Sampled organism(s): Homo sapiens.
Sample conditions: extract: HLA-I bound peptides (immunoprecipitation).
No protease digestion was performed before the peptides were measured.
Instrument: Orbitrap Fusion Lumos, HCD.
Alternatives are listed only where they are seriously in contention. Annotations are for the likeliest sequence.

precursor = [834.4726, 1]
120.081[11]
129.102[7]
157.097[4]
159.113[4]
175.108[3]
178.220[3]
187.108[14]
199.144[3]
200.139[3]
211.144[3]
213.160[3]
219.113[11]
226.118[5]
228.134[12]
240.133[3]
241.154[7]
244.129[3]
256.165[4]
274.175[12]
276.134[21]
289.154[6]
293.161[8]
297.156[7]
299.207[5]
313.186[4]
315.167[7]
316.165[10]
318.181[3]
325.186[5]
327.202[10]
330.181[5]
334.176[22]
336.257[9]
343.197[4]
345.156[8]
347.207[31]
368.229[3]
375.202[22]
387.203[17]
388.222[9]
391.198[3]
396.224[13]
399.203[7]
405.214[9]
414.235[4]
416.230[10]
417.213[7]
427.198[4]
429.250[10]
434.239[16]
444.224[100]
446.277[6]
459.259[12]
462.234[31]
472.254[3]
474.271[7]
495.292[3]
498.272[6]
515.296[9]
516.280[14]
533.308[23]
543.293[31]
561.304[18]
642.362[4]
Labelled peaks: [(175.108, "y2"), (274.175, "y3"), (187.108, "b2"), (334.176, "b3"), (405.214, "b4"), (462.234, "b5"), (561.304, "b6"), (157.097, "y2-18"), (256.165, "y3-18"), (387.203, "b4-18"), (444.224, "b5-18"), (543.293, "b6-18"), (642.362, "b7-18"), (159.113, "a2"), (434.239, "a5"), (533.308, "a6"), (199.144, "internal VV"), (219.113, "internal FA"), (228.134, "internal AGV"), (276.134, "internal FAG"), (313.186, "internal GVVG"), (318.181, "internal VFA"), (327.202, "internal AGVV"), (375.202, "internal VFAG"), (120.081, "Imm-F")]
Suggested sequence: SVFAGVVGV
ID confidence: 99%
Precursor mass error: +0.7 ppm | Intensity explained: 60% | Source protein: Guanylate cyclase soluble subunit alpha-1 (GUCY1A1, Q02108) | Protein's organism: Homo sapiens | Measured neutral mass: 833.465 Da